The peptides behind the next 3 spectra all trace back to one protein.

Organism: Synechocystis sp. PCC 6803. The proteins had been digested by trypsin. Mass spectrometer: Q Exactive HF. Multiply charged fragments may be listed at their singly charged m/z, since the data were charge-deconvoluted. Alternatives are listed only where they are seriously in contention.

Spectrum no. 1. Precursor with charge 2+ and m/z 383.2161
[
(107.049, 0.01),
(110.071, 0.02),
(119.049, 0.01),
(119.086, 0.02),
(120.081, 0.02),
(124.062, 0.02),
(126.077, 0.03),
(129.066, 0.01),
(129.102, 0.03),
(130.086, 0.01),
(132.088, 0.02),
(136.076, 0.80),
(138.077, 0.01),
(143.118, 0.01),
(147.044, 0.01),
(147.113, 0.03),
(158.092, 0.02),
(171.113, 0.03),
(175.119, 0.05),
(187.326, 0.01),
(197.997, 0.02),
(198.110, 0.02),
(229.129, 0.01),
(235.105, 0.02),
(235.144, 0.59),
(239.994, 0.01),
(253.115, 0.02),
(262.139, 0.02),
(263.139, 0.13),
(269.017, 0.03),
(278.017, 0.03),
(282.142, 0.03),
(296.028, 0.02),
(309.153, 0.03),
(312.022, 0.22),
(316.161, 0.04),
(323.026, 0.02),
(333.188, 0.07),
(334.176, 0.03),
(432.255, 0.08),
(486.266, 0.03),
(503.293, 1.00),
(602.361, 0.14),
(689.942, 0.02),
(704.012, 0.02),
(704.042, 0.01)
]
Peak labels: y1 +R 175.119; y3 +SA 333.188; y4 +V 432.255; y5 +A 503.293; y6 +V 602.361; b2 +YV 263.139; b3 +A 334.176; y1-NH3 158.092; y2-NH3 229.129; y5-NH3 486.266; a2 235.144; int(VA-CO) 143.118; int(VA) 171.113; immonium Y 136.076
Peptide call: YVAVSAR
ID confidence: 0.99

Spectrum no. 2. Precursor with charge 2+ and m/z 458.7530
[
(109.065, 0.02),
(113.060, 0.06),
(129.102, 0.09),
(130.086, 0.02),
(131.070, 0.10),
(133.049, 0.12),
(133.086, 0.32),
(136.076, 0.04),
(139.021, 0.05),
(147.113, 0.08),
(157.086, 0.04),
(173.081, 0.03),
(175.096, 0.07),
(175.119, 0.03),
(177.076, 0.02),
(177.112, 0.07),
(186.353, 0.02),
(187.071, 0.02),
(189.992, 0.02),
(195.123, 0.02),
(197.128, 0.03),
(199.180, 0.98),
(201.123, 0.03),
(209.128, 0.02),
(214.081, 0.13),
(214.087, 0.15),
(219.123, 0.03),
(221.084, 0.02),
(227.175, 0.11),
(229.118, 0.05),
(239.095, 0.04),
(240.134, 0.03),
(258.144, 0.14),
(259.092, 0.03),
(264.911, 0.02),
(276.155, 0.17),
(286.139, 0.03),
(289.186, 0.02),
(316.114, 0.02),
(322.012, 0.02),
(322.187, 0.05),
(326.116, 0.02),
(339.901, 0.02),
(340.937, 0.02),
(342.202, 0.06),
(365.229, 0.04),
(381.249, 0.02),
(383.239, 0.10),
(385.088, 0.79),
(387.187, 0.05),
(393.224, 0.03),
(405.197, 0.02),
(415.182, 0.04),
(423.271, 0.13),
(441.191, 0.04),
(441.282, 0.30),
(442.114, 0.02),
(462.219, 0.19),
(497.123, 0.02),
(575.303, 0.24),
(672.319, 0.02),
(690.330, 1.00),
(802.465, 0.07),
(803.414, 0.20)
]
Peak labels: y1 +K 147.113; y2 +E 276.155; y3 +E 405.197; y4 +G 462.219; y5 +L 575.303; y6 +D 690.330; y7 +I 803.414; b2 +LI 227.175; b3 +D 342.202; y1-H2O 129.102; y1-NH3 130.086; y2-H2O 258.144; y3-H2O 387.187; y6-H2O 672.319; a2 199.180; int(GE) 187.071; int(ID-CO) 201.123; int(ID) 229.118; int(EE) 259.092; int(DLG) 286.139; int(GEE) 316.114; int(DLGE) 415.182
Peptide call: LIDLGEEK
ID confidence: 0.99

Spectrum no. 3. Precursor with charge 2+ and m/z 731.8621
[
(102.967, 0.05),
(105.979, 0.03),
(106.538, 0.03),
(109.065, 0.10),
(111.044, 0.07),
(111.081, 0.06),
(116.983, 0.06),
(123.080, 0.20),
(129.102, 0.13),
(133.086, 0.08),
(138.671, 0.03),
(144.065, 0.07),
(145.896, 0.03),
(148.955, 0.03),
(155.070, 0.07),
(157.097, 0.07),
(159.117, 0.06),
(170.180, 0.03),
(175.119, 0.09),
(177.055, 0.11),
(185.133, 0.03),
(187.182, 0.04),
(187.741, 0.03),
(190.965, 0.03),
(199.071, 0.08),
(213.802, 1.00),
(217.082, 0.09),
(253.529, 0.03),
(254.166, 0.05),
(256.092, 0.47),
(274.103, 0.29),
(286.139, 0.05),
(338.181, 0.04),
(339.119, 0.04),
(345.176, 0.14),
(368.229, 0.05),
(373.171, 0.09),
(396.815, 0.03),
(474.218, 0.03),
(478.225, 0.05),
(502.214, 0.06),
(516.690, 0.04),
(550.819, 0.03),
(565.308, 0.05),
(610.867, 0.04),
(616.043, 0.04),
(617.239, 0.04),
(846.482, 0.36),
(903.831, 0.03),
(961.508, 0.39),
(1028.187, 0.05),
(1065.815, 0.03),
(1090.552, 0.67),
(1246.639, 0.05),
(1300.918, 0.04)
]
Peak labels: y1 +R 175.119; y2 +Y 338.181; y4 +NL 565.308; y7 +IPA 846.482; y8 +D 961.508; y9 +E 1090.552; y11 +GV 1246.639; b2 +DT 217.082; b3 +G 274.103; b4 +V 373.171; b5 +E 502.214; b6 +D 617.239; b2-H2O 199.071; b3-H2O 256.092; a4 345.176; a5 474.218; int(GV-CO) 129.102; int(GV) 157.097; int(GVE) 286.139
Peptide call: DTGVEDIPANLYR
ID confidence: 0.99

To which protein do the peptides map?
Photosystem II assembly lipoprotein Ycf48 (ycf48, P73069).

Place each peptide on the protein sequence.
LIDLGEEK (86-93), YVAVSAR (190-196), DTGVEDIPANLYR (299-311).

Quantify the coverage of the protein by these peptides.
28 of 342 residues (8%).